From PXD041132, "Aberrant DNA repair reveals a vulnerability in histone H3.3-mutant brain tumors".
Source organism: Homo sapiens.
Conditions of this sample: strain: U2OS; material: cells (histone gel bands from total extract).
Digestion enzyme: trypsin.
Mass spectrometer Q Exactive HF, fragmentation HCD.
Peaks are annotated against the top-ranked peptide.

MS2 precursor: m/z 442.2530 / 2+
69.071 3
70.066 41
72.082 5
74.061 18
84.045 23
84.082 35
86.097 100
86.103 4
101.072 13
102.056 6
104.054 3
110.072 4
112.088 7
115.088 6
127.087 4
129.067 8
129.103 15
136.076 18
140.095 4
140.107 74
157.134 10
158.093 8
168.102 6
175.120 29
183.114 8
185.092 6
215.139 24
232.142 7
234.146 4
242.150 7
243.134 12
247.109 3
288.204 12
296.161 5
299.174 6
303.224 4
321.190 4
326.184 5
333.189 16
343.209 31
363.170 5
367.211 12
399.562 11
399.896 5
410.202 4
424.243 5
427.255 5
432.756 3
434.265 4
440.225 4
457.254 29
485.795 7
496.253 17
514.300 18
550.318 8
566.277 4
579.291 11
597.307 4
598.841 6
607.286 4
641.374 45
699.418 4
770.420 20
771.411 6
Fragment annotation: [(86.097, "imm. L/I"), (641.374, "y5"), (70.066, "imm. P"), (343.209, "y3"), (457.254, "y4"), (175.120, "y1"), (215.139, "a2"), (84.045, "imm. E-H2O"), (770.420, "y6"), (243.134, "b2"), (158.093, "y1-NH3"), (112.088, "imm. R-NH3"), (299.174, "internal K(+56.03)N"), (102.056, "imm. E"), (326.184, "y3-NH3"), (427.255, "b3"), (440.225, "y4-NH3"), (321.190, "y5 2+")]
Likeliest peptide: IEK(+56.03)NPAR (90%)
Modified residues: propionylation on K3 | Precursor error: -1.0 ppm | Backbone bonds with an ion: 5 of 6 | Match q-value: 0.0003 | From protein: Paraspeckle component 1 (PSPC1, Q8WXF1) | Neutral mass: 882.491 Da | Stretches of unproven order: P5-A6